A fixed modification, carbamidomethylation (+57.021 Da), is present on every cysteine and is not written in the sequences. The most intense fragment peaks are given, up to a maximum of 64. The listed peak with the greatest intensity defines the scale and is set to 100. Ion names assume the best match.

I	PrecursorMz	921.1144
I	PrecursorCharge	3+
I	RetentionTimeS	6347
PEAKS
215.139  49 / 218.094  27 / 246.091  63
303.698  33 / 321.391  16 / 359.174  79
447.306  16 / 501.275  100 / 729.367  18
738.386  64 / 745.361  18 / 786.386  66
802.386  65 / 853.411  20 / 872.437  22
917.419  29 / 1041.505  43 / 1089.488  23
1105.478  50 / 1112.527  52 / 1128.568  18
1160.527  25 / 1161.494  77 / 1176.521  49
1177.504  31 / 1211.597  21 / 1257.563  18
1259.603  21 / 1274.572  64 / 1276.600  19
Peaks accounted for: 501.275 y4 | 745.361 y6 +PM(ox) | 802.386 y7 +G | 917.419 y8 +D | 1105.478 y10 +ST | 1176.521 y11 +A | 246.091 b2 +NM | 359.174 b3 +I | 1161.494 b12 | 1274.572 b13 +I | 738.386 y7-CH4SO | 853.411 y8-CH4SO | 1112.527 y11-CH4SO | 1211.597 y12-CH4SO | 1257.563 b13-NH3 | 218.094 a2 | 215.139 int. IT
Rank 1: NMITGAAQMDGAILVVASTDGPM(ox)PQTR
Match confidence: very likely, 90%
Mods: oxidation on M23; Calculated monoisotopic mass: 2760.3245 Da; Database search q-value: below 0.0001; Organism: Streptococcus mutans; Residues the ladder does not order: N1-M2, T4-A12, L14-V16, S18-T19, P22-M23, P24-R27

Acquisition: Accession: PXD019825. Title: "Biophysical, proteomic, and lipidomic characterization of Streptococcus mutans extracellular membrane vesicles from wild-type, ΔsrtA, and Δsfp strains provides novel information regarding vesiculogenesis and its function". Organism of origin: Streptococcus mutans serotype C. Recorded for this sample: material: cytoplasmic membrane; medium: Terleckyj defined medium; genotype: srtA deletion. The digestion used trypsin. Measured on Q Exactive HF.